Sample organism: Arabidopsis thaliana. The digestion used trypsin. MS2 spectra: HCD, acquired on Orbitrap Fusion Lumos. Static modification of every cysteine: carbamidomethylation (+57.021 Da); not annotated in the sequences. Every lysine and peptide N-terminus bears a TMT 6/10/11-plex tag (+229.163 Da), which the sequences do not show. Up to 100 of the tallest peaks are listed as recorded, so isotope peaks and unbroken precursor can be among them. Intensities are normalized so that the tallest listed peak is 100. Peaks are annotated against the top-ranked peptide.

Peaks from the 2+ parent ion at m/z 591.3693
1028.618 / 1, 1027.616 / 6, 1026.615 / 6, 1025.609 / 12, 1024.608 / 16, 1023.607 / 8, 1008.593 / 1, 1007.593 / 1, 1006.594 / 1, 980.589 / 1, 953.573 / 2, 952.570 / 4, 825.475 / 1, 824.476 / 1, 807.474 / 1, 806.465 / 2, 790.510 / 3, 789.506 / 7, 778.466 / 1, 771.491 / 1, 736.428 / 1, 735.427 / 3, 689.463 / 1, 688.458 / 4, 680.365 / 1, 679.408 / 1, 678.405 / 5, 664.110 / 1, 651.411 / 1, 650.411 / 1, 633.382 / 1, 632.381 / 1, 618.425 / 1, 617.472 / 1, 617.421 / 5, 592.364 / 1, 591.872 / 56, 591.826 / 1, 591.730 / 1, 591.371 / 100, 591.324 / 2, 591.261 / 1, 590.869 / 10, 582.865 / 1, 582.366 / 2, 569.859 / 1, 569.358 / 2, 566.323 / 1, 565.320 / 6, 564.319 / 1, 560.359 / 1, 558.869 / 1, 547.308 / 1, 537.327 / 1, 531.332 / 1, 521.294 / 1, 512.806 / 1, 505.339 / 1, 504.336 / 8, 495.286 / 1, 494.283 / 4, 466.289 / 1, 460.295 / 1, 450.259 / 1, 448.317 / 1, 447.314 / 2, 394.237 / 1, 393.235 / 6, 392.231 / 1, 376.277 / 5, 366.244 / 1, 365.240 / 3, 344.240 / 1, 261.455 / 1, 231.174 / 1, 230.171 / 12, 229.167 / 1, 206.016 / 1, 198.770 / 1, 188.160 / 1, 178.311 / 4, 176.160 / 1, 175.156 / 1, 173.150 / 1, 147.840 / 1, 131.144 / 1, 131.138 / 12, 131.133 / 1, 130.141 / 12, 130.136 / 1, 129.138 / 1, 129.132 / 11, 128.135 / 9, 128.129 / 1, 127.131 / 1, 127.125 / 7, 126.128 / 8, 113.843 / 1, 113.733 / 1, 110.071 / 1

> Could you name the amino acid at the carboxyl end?
K, that is, lysine.

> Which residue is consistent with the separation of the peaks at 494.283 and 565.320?
Difference 71.037, in line with alanine (A) (residue mass 71.037).

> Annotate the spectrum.
126.13	tag reporter
127.13	tag reporter
127.13	tag reporter
128.13	tag reporter
128.14	tag reporter
129.13	tag reporter
129.14	tag reporter
130.14	tag reporter
130.14	tag reporter
131.13	tag reporter
131.14	tag reporter
131.14	tag reporter
230.17	cleaved tag
231.17	cleaved tag 13C
365.24	a1+
366.24	a1+ 13C
376.28	y1+
393.24	b1+
394.24	b1+ 13C
447.31	y2+
448.32	y2+ 13C
466.29	a2+
494.28	b2+
495.29	b2+ 13C
504.34	y3+
505.34	y3+ 13C
537.33	a3+
547.31	b3-H2O+
565.32	b3+
566.32	b3+ 13C
582.37	prec-H2O++
582.87	prec-H2O++ 13C
591.37	prec++
591.87	prec++ 13C
617.42	y4+
618.43	y4+ 13C
650.41	a4+
651.41	a4+ 13C
678.41	b4+
679.41	b4+ 13C
688.46	y5+
689.46	y5+ 13C
735.43	b5+
736.43	b5+ 13C
771.49	y6-H2O+
778.47	a6+
789.51	y6+
790.51	y6+ 13C
806.47	b6+
807.47	b6+ 13C

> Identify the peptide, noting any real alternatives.
YTALGAK
Match confidence: very strong, 99%

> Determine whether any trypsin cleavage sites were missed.
No.

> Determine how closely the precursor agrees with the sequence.
Theoretical m/z 591.3684; mass error +1.6 ppm.

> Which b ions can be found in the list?
b1, b2, b3, b4, b5 and b6.